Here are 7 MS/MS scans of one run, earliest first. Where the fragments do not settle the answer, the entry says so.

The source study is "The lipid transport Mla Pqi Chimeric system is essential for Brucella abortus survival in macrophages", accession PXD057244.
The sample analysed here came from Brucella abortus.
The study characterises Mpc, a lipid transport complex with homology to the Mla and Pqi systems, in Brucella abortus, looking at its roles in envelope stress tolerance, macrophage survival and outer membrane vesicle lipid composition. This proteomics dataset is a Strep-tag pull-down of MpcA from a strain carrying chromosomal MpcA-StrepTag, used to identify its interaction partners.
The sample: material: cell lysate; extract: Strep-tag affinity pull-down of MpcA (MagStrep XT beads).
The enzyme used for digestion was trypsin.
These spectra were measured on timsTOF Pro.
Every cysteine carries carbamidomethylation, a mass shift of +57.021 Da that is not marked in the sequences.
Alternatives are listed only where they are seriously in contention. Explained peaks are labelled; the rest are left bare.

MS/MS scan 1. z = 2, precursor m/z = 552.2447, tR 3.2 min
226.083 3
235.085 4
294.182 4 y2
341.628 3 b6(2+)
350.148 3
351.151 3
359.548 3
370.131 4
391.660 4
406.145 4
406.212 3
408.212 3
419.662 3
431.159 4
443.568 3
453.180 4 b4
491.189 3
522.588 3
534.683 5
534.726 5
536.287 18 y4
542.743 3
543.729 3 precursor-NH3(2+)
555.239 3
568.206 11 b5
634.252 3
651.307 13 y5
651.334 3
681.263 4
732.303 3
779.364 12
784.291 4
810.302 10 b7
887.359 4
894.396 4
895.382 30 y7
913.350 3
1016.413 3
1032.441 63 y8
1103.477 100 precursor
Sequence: AHDEN[Deamidated]NQFK
Probability: 0.95
Chemical formula: C46H66N14O18 | Calculated mass: 1102.4680 Da | Mass error: +6.2 ppm | Explained intensity: 71% | Measured neutral mass: 1102.475 Da

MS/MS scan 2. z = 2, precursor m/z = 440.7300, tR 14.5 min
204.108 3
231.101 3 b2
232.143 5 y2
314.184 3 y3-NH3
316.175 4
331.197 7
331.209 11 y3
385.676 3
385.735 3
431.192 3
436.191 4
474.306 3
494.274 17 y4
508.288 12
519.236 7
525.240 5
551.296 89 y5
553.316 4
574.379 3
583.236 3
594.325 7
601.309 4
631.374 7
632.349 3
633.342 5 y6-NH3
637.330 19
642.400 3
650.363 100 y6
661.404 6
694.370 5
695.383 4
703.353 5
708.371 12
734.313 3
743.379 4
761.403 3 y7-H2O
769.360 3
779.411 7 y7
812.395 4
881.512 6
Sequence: TEVGYVGR
Probability: 0.99
Chemical formula: C38H61N11O13 | Calculated mass: 879.4450 Da | Mass error: +0.5 ppm | Explained intensity: 60% | Measured neutral mass: 879.445 Da

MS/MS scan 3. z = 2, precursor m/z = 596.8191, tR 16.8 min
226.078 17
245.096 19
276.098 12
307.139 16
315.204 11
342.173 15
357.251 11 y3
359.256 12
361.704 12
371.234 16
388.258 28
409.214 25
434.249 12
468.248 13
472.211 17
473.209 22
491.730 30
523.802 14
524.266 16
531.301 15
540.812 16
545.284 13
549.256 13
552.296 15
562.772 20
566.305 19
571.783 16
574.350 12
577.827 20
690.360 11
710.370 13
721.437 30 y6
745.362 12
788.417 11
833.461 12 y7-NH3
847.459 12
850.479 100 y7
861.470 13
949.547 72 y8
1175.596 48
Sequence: N[Deamidated]QVELNHPIK
Probability: 0.50
Other candidates: NQ[Deamidated]VELNHPIK (prob. 0.20)
Measured neutral mass: 1191.624 Da

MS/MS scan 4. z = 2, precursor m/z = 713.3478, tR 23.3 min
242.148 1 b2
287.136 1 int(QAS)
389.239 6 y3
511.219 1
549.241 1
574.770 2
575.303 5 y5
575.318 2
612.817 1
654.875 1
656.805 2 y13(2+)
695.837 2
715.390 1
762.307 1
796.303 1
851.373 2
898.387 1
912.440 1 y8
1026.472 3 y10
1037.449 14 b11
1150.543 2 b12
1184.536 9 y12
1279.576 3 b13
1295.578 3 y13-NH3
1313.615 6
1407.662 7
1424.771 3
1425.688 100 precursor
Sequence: IQASGGLSDADIEK plus a sodium ion in place of a proton (+21.982 Da), site not determined
Probability: 0.90
Measured neutral mass: 1424.681 Da

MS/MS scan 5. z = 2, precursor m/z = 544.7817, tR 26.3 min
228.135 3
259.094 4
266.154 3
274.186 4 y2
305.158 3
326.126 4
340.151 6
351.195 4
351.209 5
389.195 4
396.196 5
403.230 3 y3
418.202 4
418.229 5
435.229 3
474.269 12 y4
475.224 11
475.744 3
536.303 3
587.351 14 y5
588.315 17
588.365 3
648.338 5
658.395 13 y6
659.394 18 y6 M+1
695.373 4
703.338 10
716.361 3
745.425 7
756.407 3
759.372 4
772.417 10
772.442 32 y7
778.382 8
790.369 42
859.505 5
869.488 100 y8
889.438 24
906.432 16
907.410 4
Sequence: SMPNAIAEVR selected as M+1
Probability: 0.99
Chemical formula: C45H78N14O15S | Calculated mass: 1086.5492 Da | Explained intensity: 45% | Measured neutral mass: 1087.549 Da (M+1 peak)

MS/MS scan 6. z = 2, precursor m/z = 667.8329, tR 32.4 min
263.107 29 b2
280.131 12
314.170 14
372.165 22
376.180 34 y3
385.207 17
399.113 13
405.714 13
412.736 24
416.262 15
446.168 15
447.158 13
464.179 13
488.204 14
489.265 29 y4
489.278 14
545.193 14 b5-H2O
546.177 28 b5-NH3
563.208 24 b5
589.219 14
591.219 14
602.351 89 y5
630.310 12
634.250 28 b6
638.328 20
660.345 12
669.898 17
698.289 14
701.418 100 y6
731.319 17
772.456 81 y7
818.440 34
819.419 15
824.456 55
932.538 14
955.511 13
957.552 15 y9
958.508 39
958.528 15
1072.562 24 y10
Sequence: FDN[Deamidated]NAAVLIDNK
Probability: 0.70
Other candidates: FDNN[Deamidated]AAVLIDNK (prob. 0.25)
Measured neutral mass: 1333.651 Da

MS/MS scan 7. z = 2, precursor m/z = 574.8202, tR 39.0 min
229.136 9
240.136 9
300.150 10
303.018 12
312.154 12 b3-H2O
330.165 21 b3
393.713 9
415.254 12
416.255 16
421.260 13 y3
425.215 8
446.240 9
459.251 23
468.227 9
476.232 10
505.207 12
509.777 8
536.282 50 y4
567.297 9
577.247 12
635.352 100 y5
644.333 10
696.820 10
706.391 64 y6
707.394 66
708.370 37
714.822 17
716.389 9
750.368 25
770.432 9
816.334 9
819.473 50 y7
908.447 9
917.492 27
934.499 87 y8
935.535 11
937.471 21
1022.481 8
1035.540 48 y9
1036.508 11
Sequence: ITDIAVDRVF
Probability: 0.99
Chemical formula: C52H85N13O16 | Calculated mass: 1147.6237 Da | Mass error: +1.8 ppm | Explained intensity: 49% | Measured neutral mass: 1147.626 Da